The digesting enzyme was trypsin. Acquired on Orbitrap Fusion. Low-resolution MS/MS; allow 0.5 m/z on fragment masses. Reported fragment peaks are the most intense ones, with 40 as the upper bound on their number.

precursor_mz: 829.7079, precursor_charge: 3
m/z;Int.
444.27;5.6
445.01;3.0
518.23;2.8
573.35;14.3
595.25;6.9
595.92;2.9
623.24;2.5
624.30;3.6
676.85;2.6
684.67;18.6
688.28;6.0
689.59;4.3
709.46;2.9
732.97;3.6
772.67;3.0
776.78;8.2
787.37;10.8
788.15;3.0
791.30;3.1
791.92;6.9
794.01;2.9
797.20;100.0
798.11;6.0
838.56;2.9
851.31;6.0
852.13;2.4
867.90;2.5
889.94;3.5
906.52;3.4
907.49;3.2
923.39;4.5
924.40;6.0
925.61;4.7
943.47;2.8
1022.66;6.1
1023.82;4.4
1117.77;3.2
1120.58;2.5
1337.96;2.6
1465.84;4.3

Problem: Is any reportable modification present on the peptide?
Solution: Yes. Modification(s): a TMT 6/10/11-plex tag on the N-terminus and phosphorylation on S6.

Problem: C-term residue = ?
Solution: R, that is, arginine.

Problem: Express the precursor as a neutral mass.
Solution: Mass (neutral) 2486.102 Da, computed as (m/z − 1.00728) × 3.

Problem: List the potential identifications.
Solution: (+229.16)-IHDNES(+79.97)DGEEQHVDEGLVR - 99%

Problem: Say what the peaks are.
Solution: 797.20 [parent-H3PO4+++] | 684.67 [y12++] | 573.35 [y5] | 787.37 [y7] | 776.78 [y14-H3PO4++] | 595.25 [b3] | 924.40 [y8] | 688.28 [y6] | 444.27 [y4] | 889.94 [y15++]

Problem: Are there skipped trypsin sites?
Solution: No, none.